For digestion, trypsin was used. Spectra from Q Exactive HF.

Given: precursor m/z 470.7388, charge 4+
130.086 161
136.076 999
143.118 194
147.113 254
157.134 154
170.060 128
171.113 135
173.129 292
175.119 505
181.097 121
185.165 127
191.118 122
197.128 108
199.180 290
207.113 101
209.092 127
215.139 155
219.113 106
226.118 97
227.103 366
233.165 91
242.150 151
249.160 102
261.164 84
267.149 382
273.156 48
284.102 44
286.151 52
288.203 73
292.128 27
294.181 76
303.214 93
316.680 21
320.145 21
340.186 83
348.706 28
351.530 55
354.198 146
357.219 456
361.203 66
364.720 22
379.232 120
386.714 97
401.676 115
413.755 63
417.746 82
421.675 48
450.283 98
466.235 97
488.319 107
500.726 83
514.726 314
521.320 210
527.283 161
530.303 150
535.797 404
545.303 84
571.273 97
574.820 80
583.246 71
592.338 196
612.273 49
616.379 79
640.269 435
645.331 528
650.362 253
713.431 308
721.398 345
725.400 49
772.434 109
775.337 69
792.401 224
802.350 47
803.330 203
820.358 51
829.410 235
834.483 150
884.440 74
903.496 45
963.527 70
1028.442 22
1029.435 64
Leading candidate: QADREGYPEIAEAFKR
Chance of being right: 99%
Other contenders: none close
Theoretical neutral mass: 1878.9224 Da | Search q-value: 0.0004 | Neutral mass: 1878.926 Da
Peak assignments: 136.08 immonium Y | 175.12 y_1 | 261.16 y_4^2+ | 292.13 b_5-17^2+ | 303.21 y_2 | 316.68 y_5-18^2+ | 320.15 b_6-18^2+ | 340.19 internal PEI | 354.20 y_9^3+ | 361.20 y_6^2+ | 401.68 b_7-18^2+ | 417.75 y_7^2+ | 450.28 y_3 | 466.24 parent-18^4+ | 514.73 b_9-18^2+ | 521.32 y_4 | 571.27 b_10-18^2+ | 583.25 b_5-17 | 640.27 b_6-17 | 650.36 y_5 | 721.40 y_6 | 802.35 b_7-18 | 803.33 b_7-17 | 820.36 b_7 | 834.48 y_7 | 963.53 y_8 | 1028.44 b_9-18 | 1029.44 b_9-17